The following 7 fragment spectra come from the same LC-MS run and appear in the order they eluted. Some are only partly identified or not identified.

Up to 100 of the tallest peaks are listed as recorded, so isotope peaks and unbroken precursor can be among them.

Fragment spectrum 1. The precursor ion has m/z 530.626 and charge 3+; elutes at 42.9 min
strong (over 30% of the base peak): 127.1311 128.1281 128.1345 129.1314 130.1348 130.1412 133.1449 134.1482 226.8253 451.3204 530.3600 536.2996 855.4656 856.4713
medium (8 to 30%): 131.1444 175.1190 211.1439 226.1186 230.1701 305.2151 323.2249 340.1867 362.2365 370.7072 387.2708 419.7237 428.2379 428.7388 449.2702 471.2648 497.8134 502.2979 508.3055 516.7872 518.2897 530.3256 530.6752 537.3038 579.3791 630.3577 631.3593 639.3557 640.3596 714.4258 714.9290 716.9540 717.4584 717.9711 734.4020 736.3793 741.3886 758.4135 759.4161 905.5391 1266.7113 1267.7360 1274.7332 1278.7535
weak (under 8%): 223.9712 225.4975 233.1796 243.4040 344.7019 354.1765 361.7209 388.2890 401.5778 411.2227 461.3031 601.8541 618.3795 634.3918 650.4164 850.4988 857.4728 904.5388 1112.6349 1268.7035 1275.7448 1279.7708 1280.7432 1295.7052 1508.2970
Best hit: [+304.2071]-GSSPTPQQDLVR picked at isotope +1
Posterior probability: 0.99
Mods: a TMTpro tag on the N-terminus
Formula: C61[13C]7H114N18[15N]2O23
Assignments: y1 = 175.1190, y3 = 387.2708, y4 = 502.2979, y5 = 630.3577, y6 = 758.4135, y7 = 855.4656, y7(2+) = 428.2379, b1 = 362.2365, b2 = 449.2702, b3 = 536.2996, b5 = 734.4020, y6-NH3 = 741.3886, y6-H2O(2+) = 370.7072, y7-NH3(2+) = 419.7237, b3-H2O = 518.2897, a3 = 508.3055, internal-PQ = 226.1186, internal-PQQ = 354.1765, intact tag = 305.2151, reporter = 127.1311, reporter = 128.1281, reporter = 128.1345, reporter = 129.1314, reporter = 130.1348, reporter = 130.1412, reporter = 131.1444, reporter = 133.1449, reporter = 134.1482, y7(2+) iso1 = 428.7388, b3 iso1 = 537.3038, y5 iso1 = 631.3593, y6 iso1 = 759.4161, y7 iso1 = 856.4713, y7 iso2 = 857.4728

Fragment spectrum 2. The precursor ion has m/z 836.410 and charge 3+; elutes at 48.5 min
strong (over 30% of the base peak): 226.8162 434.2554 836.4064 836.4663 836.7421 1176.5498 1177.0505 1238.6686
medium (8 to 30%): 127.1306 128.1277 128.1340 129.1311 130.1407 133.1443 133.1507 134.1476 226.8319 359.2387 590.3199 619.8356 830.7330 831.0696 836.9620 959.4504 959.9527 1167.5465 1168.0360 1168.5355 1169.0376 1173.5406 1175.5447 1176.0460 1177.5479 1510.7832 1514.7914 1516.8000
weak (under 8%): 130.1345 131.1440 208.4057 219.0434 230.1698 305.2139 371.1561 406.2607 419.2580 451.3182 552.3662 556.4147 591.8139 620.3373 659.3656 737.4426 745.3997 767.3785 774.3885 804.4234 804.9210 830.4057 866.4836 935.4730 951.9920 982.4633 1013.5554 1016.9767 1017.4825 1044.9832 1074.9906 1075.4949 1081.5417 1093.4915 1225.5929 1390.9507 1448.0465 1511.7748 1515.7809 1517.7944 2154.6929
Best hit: [+304.2071]-NGNPSGEGFTSGVTNN[-17.0265]GRDALR
Posterior probability: 0.35
Assignments: y3 = 359.2387, y19(2+) = 959.4504, y21(2+) = 1044.9832, b1 = 419.2580, b3 = 590.3199, b8 = 1017.4825, b19(2+) = 1074.9906, y7-NH3 = 767.3785, y9-NH3 = 982.4633, y10-NH3 = 1081.5417, y12-NH3 = 1225.5929, precursor-H2O(3+) = 830.4057, precursor-NH3(3+) = 830.7330, precursor(3+) = 836.4064, internal-PSGE = 371.1561, intact tag = 305.2139, reporter = 127.1306, reporter = 128.1277, reporter = 128.1340, reporter = 129.1311, reporter = 130.1345, reporter = 130.1407, reporter = 131.1440, reporter = 133.1443, reporter = 133.1507, reporter = 134.1476, precursor-NH3(3+) iso1 = 831.0696, precursor(3+) iso1 = 836.7421, y19(2+) iso1 = 959.9527, b19(2+) iso1 = 1075.4949

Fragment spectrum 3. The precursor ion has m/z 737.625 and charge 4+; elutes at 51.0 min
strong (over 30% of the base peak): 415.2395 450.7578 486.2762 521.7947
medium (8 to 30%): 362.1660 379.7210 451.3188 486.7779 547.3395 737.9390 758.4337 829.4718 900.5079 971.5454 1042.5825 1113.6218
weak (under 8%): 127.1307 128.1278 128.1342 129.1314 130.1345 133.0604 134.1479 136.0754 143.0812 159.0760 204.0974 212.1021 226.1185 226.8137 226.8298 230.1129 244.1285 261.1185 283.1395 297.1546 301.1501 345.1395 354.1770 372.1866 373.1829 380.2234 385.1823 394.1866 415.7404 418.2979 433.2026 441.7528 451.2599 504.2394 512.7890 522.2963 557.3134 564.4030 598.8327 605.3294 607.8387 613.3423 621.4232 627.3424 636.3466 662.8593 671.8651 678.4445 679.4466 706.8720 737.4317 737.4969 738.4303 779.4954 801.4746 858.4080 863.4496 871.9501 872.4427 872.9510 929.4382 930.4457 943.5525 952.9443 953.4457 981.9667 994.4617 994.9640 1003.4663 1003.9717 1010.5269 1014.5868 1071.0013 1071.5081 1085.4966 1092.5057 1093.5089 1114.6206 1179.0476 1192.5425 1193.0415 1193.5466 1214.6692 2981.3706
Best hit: RTDAQNTAAYIGNGDRAETYTGGLK[+304.2071]
Posterior probability: 0.90
Mods: a TMTpro tag on K25
Formula: C118[13C]7H200N36[15N]2O44
Assignments: y1 = 451.3188, y2 = 564.4030, y3 = 621.4232, y4 = 678.4445, y5 = 779.4954, y14(2+) = 871.9501, b3 = 373.1829, b7(2+) = 394.1866, b8 = 858.4080, b9 = 929.4382, b10 = 1092.5057, b18(2+) = 952.9443, b19(2+) = 1003.4663, b23(2+) = 1192.5425, y9-H2O(2+) = 613.3423, b7-H2O(2+) = 385.1823, b19-H2O(2+) = 994.4617, imm(Y) = 136.0754, reporter = 127.1307, reporter = 128.1278, reporter = 128.1342, reporter = 129.1314, reporter = 130.1345, reporter = 134.1479, y4 iso1 = 679.4466, b9 iso1 = 930.4457, b18(2+) iso1 = 953.4457, b19-H2O(2+) iso1 = 994.9640, b19(2+) iso1 = 1003.9717, b10 iso1 = 1093.5089, b23(2+) iso1 = 1193.0415, b23(2+) iso2 = 1193.5466

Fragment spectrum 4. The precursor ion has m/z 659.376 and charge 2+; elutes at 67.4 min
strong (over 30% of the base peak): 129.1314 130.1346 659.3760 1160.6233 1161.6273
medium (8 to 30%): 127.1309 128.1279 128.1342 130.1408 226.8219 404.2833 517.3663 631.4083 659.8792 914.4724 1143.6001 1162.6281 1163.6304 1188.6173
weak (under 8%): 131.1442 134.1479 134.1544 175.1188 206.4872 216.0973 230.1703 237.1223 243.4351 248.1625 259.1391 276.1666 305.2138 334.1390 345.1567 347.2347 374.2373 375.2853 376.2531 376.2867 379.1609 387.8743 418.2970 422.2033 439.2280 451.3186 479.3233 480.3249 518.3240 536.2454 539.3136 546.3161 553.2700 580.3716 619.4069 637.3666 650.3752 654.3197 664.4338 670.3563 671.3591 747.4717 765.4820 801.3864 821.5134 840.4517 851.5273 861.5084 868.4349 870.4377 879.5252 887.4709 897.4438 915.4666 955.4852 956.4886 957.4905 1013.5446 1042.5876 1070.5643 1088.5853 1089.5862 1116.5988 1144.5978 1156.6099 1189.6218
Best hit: [+304.2071]-VLFTNYTR
Posterior probability: 0.99
Mods: a TMTpro tag on the N-terminus
Formula: C55[13C]7H97N13[15N]2O16
Cleavage: one end was not made by the enzyme
Assignments: y1 = 175.1188, y2 = 276.1666, y3 = 439.2280, y4 = 553.2700, y5 = 654.3197, y6 = 801.3864, y7 = 914.4724, b1 = 404.2833, b2 = 517.3663, b3 = 664.4338, b4 = 765.4820, b5 = 879.5252, b6 = 1042.5876, y2-NH3 = 259.1391, y3-NH3 = 422.2033, y4-NH3 = 536.2454, y7-NH3 = 897.4438, b4-H2O = 747.4717, b5-H2O = 861.5084, a1 = 376.2867, a5 = 851.5273, precursor-H2O(2+) = 650.3752, precursor(2+) = 659.3760, internal-TNY = 379.1609, intact tag = 305.2138, reporter = 127.1309, reporter = 128.1279, reporter = 128.1342, reporter = 129.1314, reporter = 130.1346, reporter = 130.1408, reporter = 131.1442, reporter = 134.1479, reporter = 134.1544, precursor(2+) iso1 = 659.8792

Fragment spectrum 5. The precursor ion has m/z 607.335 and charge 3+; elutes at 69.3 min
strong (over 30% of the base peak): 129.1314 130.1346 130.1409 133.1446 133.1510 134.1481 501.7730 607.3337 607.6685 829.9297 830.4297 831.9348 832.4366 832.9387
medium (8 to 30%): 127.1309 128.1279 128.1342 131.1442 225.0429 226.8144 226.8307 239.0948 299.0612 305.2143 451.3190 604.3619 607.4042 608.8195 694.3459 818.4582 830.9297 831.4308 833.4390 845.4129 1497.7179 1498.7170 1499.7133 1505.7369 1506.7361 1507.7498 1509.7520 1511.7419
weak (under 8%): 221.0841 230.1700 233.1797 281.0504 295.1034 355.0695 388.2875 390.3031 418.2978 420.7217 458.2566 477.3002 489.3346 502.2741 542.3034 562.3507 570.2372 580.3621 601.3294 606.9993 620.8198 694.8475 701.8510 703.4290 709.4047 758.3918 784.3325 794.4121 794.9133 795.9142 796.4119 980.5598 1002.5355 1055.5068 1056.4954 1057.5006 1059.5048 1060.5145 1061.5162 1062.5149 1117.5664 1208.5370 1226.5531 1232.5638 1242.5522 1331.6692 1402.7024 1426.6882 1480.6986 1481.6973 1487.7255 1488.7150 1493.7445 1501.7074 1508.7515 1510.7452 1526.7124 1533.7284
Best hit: unidentified

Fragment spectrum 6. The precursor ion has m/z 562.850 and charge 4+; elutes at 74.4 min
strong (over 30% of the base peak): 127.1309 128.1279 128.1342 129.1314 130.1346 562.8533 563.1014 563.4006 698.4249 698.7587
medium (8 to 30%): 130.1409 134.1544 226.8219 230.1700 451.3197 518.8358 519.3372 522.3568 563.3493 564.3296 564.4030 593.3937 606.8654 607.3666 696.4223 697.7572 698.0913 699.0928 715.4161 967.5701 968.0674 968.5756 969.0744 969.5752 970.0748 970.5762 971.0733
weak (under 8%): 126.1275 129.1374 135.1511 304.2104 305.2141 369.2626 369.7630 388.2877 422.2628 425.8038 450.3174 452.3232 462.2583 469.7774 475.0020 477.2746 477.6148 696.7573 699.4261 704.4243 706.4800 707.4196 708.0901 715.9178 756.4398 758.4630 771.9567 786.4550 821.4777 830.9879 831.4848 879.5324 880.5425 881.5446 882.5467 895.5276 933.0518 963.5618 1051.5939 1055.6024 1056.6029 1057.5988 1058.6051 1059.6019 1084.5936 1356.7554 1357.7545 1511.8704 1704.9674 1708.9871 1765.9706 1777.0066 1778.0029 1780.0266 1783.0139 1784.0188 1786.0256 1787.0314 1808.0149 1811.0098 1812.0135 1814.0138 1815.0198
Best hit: no peptide assigned

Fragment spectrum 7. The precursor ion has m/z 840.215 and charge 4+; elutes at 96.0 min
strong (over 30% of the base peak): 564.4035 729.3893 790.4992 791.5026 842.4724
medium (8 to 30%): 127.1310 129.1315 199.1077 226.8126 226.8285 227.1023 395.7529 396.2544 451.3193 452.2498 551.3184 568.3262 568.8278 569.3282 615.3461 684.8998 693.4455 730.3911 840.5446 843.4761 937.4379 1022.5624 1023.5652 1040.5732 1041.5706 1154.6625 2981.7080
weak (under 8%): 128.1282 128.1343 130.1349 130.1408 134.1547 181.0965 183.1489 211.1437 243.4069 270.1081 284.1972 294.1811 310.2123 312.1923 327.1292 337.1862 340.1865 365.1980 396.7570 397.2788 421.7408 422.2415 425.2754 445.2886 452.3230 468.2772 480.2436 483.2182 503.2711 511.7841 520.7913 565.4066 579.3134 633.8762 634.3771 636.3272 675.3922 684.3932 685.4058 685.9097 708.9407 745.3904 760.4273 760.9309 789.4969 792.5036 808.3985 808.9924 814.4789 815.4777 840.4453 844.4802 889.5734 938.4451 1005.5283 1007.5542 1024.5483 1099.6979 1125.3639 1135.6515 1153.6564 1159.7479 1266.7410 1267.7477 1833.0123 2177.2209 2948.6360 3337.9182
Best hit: [+304.2071]-YFNLPTILTTSFETGPN[+0.9840]GPLVPELK[+304.2071]
Posterior probability: 0.90
Mods: a TMTpro tag on the N-terminus, deamidation on N17 and a TMTpro tag on K25
Formula: C145[13C]14H247N29[15N]4O45
Assignments: y1 = 451.3193, y2 = 564.4035, y3 = 693.4455, y4 = 790.4992, y4(2+) = 395.7529, y5 = 889.5734, y5(2+) = 445.2886, y7 = 1099.6979, y10(2+) = 684.8998, b1 = 468.2772, b2 = 615.3461, b3 = 729.3893, b4 = 842.4724, b6 = 1040.5732, b7 = 1153.6564, b8 = 1266.7410, b6-H2O = 1022.5624, b7-H2O = 1135.6515, a4 = 814.4789, internal-PT-H2O = 181.0965, internal-LP-CO = 183.1489, internal-PT = 199.1077, internal-LP = 211.1437, internal-PE = 227.1023, internal-GPN[+0.9840] = 270.1081, internal-LPT-H2O = 294.1811, internal-PLV = 310.2123, internal-LPT = 312.1923, internal-GPN[+0.9840]G = 327.1292, internal-PEL = 340.1865, internal-LPTI = 425.2754, internal-PN[+0.9840]GPL = 480.2436, internal-PN[+0.9840]GPLV = 579.3134, reporter = 127.1310, reporter = 128.1282, reporter = 128.1343, reporter = 129.1315, reporter = 130.1349, reporter = 130.1408, reporter = 134.1547, y4(2+) iso1 = 396.2544, y4(2+) iso2 = 396.7570, y1 iso1 = 452.3230, y2 iso1 = 565.4066, y10(2+) iso1 = 685.4058, y10(2+) iso2 = 685.9097, b3 iso1 = 730.3911, y4 iso1 = 791.5026, y4 iso2 = 792.5036, a4 iso1 = 815.4777, b4 iso1 = 843.4761, b4 iso2 = 844.4802, b6-H2O iso1 = 1023.5652, b6 iso1 = 1041.5706, b7 iso1 = 1154.6625, b8 iso1 = 1267.7477

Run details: For digestion, trypsin was used. Measurements were performed with Orbitrap Fusion Lumos as the instrument.